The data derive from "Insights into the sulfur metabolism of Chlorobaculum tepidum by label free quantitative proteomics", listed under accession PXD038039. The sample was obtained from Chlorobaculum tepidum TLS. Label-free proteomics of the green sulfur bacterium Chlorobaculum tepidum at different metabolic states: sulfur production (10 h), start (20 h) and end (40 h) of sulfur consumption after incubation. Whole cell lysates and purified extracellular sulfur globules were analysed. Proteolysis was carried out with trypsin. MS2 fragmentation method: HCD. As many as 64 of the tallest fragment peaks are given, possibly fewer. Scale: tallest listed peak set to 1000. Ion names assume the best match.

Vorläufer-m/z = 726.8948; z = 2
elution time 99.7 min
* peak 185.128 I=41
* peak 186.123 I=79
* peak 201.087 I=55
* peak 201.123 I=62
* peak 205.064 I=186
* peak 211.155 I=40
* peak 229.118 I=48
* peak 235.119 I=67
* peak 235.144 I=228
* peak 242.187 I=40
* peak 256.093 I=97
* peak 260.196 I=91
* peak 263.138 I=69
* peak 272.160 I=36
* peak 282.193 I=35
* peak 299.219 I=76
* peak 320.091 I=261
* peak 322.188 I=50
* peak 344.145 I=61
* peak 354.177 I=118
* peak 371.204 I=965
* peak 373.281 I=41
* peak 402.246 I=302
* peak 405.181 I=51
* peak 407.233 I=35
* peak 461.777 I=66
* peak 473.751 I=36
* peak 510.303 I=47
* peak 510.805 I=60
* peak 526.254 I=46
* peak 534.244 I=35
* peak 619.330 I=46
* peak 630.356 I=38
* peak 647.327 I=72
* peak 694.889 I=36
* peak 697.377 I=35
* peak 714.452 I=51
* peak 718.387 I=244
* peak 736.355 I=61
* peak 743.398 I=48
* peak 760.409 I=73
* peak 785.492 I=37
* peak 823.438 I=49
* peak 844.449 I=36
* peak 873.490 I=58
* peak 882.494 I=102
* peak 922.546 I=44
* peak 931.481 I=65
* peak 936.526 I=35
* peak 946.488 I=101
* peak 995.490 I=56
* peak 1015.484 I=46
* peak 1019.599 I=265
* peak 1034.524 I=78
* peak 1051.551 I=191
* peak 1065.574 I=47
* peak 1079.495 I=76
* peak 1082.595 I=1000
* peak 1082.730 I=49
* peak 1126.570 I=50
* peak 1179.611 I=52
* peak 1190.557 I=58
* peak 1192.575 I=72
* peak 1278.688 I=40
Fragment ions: y3 at 402.246; y5 at 630.356; y9 at 1082.595; b3 at 371.204; b7 at 823.438; b8 at 936.526; b9 at 1051.551; b10 at 1179.611; b11 at 1278.688; y9-NH3 at 1065.574; b3-NH3 at 354.177; b9-NH3 at 1034.524; p-NH3²⁺ at 718.387; int ID-CO at 201.123; int ID at 229.118
Candidate: RVDPQQVIDQVR
Assignment confidence: 0.90
Modifications: none | Calculated mass: 1451.7845 Da | Mass error: -6.5 ppm | Explained intensity: 49% | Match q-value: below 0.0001 | Measured neutral mass: 1451.775 Da | Order not fixed by the main ion series: R1-D3, P4-V7
Looks chimeric with: YVEDPLAEEM[+15.9949]LK, charge 2, m/z 726.85; its peaks: y2 at 260.196; b2 at 263.138; y3 at 407.233; y6 at 736.355; y8 at 946.488; y10 at 1190.557